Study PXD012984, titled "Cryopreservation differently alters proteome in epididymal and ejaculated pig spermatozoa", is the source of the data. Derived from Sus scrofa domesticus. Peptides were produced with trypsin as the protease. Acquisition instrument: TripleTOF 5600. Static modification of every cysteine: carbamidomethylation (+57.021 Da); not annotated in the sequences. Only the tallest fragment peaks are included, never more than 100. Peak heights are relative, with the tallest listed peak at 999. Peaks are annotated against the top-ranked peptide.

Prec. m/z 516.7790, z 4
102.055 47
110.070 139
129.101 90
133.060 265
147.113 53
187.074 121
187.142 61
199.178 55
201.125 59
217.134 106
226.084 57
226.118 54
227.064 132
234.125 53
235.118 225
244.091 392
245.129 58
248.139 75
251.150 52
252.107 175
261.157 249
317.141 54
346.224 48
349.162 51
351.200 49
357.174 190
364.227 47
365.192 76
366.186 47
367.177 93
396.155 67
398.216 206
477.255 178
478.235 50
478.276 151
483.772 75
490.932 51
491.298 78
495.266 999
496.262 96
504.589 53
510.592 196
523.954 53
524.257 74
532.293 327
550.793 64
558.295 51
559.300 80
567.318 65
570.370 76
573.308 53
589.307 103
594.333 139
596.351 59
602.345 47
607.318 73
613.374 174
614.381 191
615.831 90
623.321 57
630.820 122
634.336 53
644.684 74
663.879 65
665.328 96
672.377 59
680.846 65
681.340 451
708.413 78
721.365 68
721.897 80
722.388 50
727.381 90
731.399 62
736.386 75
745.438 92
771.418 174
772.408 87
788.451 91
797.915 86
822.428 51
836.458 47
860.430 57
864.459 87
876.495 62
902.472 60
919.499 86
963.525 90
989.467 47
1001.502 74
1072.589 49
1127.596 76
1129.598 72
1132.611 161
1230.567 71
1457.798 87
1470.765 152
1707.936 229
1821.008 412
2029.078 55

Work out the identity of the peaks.
147.113 → y1
261.157 → y2
398.216 → y3
495.266 → y4
248.139 → y4(2+)
594.333 → y5
731.399 → y6
860.430 → y7
989.467 → y8
559.300 → y9(2+)
615.831 → y10(2+)
672.377 → y11(2+)
1457.798 → y12
797.915 → y13(2+)
532.293 → y13(3+)
1707.936 → y14
1821.008 → y15
244.091 → b2
357.174 → b3
607.318 → b5
721.365 → b6
1470.765 → b12
490.932 → b12(3+)
523.954 → b13(3+)
902.472 → b15(2+)
129.101 → y1-H2O
477.255 → y4-H2O
478.235 → y4-NH3
226.084 → b2-H2O
227.064 → b2-NH3
589.307 → b5-H2O
727.381 → b12-NH3(2+)
235.118 → int PH
251.150 → int IH
252.107 → int HN
349.162 → int PHN
365.192 → int IHN
396.155 → int EEH
478.276 → int LIHN
102.055 → imm. E
110.070 → imm. H

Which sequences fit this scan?
DQLIHNLLKEEHVPHNK 99%

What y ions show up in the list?
y1, y2, y3, y4, y5, y6, y7, y8, y9, y10, y11, y12, y13, y14 and y15.